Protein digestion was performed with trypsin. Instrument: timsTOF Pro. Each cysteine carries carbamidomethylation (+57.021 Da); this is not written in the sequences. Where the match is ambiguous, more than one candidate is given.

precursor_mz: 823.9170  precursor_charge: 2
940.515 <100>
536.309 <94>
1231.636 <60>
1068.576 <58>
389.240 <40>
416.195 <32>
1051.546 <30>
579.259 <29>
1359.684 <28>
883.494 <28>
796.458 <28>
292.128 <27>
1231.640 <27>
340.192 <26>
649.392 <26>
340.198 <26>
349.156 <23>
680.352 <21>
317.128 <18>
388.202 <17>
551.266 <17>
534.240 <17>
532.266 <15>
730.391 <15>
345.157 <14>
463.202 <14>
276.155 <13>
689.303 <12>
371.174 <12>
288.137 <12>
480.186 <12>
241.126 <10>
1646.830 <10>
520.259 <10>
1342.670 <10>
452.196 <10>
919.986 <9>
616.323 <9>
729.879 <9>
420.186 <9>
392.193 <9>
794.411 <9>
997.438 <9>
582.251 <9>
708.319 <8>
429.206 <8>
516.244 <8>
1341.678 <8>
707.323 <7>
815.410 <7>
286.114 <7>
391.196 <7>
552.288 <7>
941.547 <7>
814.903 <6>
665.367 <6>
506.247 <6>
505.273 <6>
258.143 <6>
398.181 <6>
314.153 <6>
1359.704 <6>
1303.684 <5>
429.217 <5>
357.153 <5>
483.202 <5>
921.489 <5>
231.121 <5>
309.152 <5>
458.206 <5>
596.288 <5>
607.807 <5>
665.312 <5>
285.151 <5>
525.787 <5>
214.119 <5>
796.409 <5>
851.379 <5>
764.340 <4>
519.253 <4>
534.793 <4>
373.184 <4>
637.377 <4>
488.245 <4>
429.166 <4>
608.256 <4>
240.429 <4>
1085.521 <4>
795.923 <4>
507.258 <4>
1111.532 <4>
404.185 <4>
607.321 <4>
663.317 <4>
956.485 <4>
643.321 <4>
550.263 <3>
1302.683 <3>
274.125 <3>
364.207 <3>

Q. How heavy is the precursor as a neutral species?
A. 1645.819 Da [(m/z − 1.00728) × 2].

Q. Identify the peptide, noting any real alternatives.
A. GMVGAYQGSFIFLEK
Match confidence: 99%

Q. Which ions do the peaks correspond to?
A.
* 276.155 = y(2)
* 389.240 = y(3)
* 536.309 = y(4)
* 649.392 = y(5)
* 796.458 = y(6)
* 883.494 = y(7)
* 940.515 = y(8)
* 1068.576 = y(9)
* 534.793 = y(9)(2+)
* 1231.636 = y(10)
* 616.323 = y(10)(2+)
* 1302.683 = y(11)
* 1359.704 = y(12)
* 680.352 = y(12)(2+)
* 729.879 = y(13)(2+)
* 288.137 = b(3)
* 345.157 = b(4)
* 416.195 = b(5)
* 579.259 = b(6)
* 707.323 = b(7)
* 764.340 = b(8)
* 851.379 = b(9)
* 1111.532 = b(11)
* 258.143 = y(2)-H2O
* 1051.546 = y(9)-NH3
* 525.787 = y(9)-H2O(2+)
* 607.321 = y(10)-H2O(2+)
* 607.807 = y(10)-NH3(2+)
* 643.321 = y(11)-NH3(2+)
* 1341.678 = y(12)-H2O
* 1342.670 = y(12)-NH3
* 398.181 = b(5)-H2O
* 689.303 = b(7)-H2O
* 388.202 = a(5)
* 551.266 = a(6)
* 814.903 = p-H2O(2+)
* 815.410 = p-NH3(2+)
* 1646.830 = p
* 292.128 = int. YQ
* 391.196 = int. VGAY
* 420.186 = int. GAYQ
* 1303.684 = y(11) isotope

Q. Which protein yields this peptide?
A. Lipoprotein (CCNA_01534, A0A0H3C865), residues 81 to 95.

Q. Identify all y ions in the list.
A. y2, y3, y4, y5, y6, y7, y8, y9, y10, y11, y12 and y13.

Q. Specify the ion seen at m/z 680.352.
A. Ion y(12)(2+) is the peak at m/z 680.352: the last 12 residues (GAYQGSFIFLEK), charge 2+.

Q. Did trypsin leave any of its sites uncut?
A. No.